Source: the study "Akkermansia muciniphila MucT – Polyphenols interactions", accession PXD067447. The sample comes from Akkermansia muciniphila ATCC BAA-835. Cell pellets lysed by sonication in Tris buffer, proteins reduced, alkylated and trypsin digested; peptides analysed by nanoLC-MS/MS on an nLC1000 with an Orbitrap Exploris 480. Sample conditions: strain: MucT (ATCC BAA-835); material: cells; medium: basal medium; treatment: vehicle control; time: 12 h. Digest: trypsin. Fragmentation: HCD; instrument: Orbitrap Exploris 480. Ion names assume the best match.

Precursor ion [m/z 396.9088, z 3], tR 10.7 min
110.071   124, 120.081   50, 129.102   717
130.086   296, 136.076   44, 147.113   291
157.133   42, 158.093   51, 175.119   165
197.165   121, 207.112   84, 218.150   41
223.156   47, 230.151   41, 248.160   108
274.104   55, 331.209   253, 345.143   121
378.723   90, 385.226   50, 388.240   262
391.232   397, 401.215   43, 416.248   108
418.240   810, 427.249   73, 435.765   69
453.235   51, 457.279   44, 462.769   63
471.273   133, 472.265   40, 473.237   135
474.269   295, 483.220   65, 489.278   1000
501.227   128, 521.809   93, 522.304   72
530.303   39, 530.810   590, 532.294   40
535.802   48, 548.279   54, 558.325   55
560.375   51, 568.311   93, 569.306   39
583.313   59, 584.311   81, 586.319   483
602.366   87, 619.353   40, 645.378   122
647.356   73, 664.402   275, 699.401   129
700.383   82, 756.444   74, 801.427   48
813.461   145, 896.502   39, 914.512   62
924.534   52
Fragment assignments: {"y1-H2O": 129.10, "y9++": 530.81, "precursor-NH3+++": 391.23, "y1-NH3": 130.09, "y8++": 474.27, "y1": 147.11, "b8++": 471.27, "y2": 248.16, "y4": 416.25, "b9++": 521.81, "b6-NH3++": 378.72, "b6-NH3": 756.44, "b7-NH3++": 427.25, "y9-NH3++": 522.30, "b7++": 435.77, "b8-NH3++": 462.77, "b8-NH3": 924.53, "imm. F": 120.08, "y2-H2O": 230.15}
Putative IDs: {"KIVRFEPATK": "99%"}
PTMs: none | Molecular formula: C55H93N15O14 | Monoisotopic mass: 1187.7026 Da | Mass error: +1.6 ppm | Intensity explained: 38% | Bonds covered: 6 of 9 | Species: Akkermansia muciniphila | Stretches of unproven order: V3-E6
Likely also present: IKSEGAIASGVR/3 at m/z 396.56, with y1 175.12, y3 331.21, y4 418.24, y5 489.28, b6 586.32, b7 699.40